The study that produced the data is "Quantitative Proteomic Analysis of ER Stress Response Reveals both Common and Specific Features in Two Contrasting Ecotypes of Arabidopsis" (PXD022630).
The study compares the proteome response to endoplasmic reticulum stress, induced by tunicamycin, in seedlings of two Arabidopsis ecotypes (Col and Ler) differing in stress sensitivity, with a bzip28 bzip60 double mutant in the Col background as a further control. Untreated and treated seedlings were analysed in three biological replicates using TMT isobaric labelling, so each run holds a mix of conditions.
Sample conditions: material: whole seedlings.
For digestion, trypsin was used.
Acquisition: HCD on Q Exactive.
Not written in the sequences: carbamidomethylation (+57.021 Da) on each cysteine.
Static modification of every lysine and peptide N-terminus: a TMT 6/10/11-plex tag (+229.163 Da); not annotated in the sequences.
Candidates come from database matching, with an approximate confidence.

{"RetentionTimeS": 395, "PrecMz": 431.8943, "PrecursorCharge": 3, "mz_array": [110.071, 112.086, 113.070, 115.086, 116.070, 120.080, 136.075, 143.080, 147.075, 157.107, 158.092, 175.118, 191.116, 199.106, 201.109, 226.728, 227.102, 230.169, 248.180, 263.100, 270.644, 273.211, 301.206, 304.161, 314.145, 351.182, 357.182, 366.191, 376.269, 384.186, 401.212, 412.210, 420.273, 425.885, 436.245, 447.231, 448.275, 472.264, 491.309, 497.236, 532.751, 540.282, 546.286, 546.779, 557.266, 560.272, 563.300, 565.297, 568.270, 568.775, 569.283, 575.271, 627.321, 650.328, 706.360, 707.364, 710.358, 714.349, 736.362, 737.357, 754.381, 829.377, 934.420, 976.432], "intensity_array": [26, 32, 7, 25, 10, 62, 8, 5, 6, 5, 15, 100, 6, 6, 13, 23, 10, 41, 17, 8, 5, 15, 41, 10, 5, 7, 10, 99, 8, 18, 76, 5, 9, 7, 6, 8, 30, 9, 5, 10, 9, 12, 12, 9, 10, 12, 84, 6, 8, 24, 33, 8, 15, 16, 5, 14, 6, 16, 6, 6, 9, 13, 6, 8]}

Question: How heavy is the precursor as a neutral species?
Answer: Computed: 1292.661 Da. Method: (m/z − 1.00728) × 3.

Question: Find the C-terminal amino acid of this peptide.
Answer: It is arginine (R).

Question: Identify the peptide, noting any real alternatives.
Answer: AFDSSRPER
Confidence in the match: confident

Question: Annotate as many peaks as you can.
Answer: 112.086 is R-NH3 immonium | 120.080 is F immonium | 157.107 is y1-H2O+ | 158.092 is y1-NH3+ | 175.118 is y1+ | 199.106 is int. PE-CO | 201.109 is y3++ | 227.102 is int. PE | 230.169 is cleaved tag | 263.100 is int. FD | 270.644 is y4-NH3++ | 273.211 is a1+ | 301.206 is b1+ | 304.161 is y2+ | 357.182 is y6-H2O++ | 366.191 is y6++ | 384.186 is y3-NH3+ | 401.212 is y3+ | 420.273 is a2+ | 425.885 is precursor-H2O+++ | 447.231 is b6++ | 448.275 is b2+ | 497.236 is y8++ | 540.282 is y4-NH3+ | 560.272 is b8++ | 563.300 is b3+ | 627.321 is y5-NH3+ | 650.328 is b4+ | 714.349 is y6-NH3+ | 737.357 is b5+ | 829.377 is y7-NH3+ | 976.432 is y8-NH3+

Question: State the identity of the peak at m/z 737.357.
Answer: m/z 737.357 = b5+; the first 5 residues (AFDSS), charge 1+.

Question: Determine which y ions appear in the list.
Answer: y1, y2, y3, y6 and y8.